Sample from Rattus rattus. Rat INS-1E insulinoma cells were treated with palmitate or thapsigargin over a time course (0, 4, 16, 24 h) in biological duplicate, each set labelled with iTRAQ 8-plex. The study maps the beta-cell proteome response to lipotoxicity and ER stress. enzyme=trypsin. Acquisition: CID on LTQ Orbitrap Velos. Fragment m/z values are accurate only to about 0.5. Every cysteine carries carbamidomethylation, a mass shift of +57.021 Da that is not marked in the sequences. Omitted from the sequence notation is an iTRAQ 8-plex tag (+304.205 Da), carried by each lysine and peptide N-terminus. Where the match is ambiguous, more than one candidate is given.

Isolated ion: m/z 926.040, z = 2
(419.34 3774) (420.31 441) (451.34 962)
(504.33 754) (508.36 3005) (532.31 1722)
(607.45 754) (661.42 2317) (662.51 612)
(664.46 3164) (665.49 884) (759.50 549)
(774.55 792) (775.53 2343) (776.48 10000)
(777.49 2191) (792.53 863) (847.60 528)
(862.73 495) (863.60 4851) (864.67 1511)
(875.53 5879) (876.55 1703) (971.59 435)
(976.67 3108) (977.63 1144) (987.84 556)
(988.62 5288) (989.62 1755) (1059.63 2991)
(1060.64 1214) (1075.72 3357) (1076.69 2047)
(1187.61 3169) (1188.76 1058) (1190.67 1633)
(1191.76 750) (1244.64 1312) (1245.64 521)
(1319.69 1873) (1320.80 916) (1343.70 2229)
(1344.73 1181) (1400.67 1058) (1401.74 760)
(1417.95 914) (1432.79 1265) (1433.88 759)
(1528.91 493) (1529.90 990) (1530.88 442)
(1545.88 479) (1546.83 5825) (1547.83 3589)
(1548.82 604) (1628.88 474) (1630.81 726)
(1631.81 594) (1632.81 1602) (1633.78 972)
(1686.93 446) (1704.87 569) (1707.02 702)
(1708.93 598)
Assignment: NIEDVIAQGVGK
Probability correct: 0.99
Modifications: only the fixed ones | Monoisotopic mass: 1850.0723 Da | Order not fixed by the main ion series: none
Annotation:
(419.34 3774) [b1] (420.31 441) [b1 isotope] (451.34 962) [y1]
(504.33 754) [a2] (508.36 3005) [y2] (532.31 1722) [b2]
(607.45 754) [y3] (661.42 2317) [b3] (662.51 612) [b3 isotope]
(664.46 3164) [y4] (665.49 884) [y4 isotope] (759.50 549) [b4-NH3]
(774.55 792) [y5-H2O] (775.53 2343) [y5-NH3] (776.48 10000) [b4]
(777.49 2191) [b4 isotope] (792.53 863) [y5] (847.60 528) [a5]
(862.73 495) [n/a] (863.60 4851) [y6] (864.67 1511) [y6 isotope]
(875.53 5879) [b5] (876.55 1703) [b5 isotope] (971.59 435) [b6-NH3]
(976.67 3108) [y7] (977.63 1144) [y7 isotope] (987.84 556) [n/a]
(988.62 5288) [b6] (989.62 1755) [b6 isotope] (1059.63 2991) [b7]
(1060.64 1214) [b7 isotope] (1075.72 3357) [y8] (1076.69 2047) [y8 isotope]
(1187.61 3169) [b8] (1188.76 1058) [b8 isotope] (1190.67 1633) [y9]
(1191.76 750) [y9 isotope] (1244.64 1312) [b9] (1245.64 521) [b9 isotope]
(1319.69 1873) [y10] (1320.80 916) [y10 isotope] (1343.70 2229) [b10]
(1344.73 1181) [b10 isotope] (1400.67 1058) [b11] (1401.74 760) [b11 isotope]
(1417.95 914) [n/a] (1432.79 1265) [y11] (1433.88 759) [y11 isotope]
(1528.91 493) [n/a] (1529.90 990) [n/a] (1530.88 442) [n/a]
(1545.88 479) [n/a] (1546.83 5825) [n/a] (1547.83 3589) [n/a]
(1548.82 604) [n/a] (1628.88 474) [n/a] (1630.81 726) [n/a]
(1631.81 594) [n/a] (1632.81 1602) [n/a] (1633.78 972) [n/a]
(1686.93 446) [n/a] (1704.87 569) [n/a] (1707.02 702) [n/a]
(1708.93 598) [n/a]